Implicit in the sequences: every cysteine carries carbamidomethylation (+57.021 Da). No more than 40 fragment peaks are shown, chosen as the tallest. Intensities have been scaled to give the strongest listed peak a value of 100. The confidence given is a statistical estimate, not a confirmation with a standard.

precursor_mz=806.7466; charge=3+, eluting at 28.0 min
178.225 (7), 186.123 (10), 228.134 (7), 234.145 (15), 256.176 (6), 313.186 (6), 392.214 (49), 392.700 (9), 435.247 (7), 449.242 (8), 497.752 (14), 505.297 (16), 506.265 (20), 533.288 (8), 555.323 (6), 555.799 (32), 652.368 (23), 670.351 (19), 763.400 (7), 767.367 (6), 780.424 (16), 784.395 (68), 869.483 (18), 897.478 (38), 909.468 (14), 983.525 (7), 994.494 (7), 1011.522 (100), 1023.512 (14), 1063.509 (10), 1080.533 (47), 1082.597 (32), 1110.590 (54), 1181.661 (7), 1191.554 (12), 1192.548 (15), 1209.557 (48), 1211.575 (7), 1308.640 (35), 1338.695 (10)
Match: VRLGEDNINVVEGNEQFISASK (confident)
Formula: C103H168N30O37; Monoisotopic mass: 2417.2187 Da; Share of listed intensity explained: 89%; Precursor neutral mass: 2417.218 Da; Order not shown by the fragments: V1-R2, L3-E5, V11-E12, S19-A20, S21-K22
Peak annotations:
ion	m/z
y(2)	234.145
y(4)	392.214
y(5)	505.297
y(6)	652.368
y(7)	780.424
y(8)	909.468
y(9)	1023.512
y(10)	1080.533
y(12)	1308.640
b(2)	256.176
b(5)	555.323
b(6)	670.351
b(7)	784.395
b(7)²⁺	392.700
b(8)	897.478
b(8)²⁺	449.242
b(9)	1011.522
b(9)²⁺	506.265
b(10)	1110.590
b(10)²⁺	555.799
b(12)	1338.695
y(7)-NH3	763.400
y(10)-NH3	1063.509
y(11)-H2O	1191.554
y(11)-NH3	1192.548
b(7)-NH3	767.367
b(9)-NH3	994.494
b(9)-NH3²⁺	497.752
a(8)	869.483
a(9)	983.525
a(10)	1082.597
int(NI)	228.134
int(NVV)	313.186

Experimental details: Sample organism: Homo sapiens. Sample conditions: material: ErbB2 immunoprecipitate, gel band. The peptides come from proteins digested with trypsin. Spectra were recorded on Orbitrap Fusion using HCD fragmentation.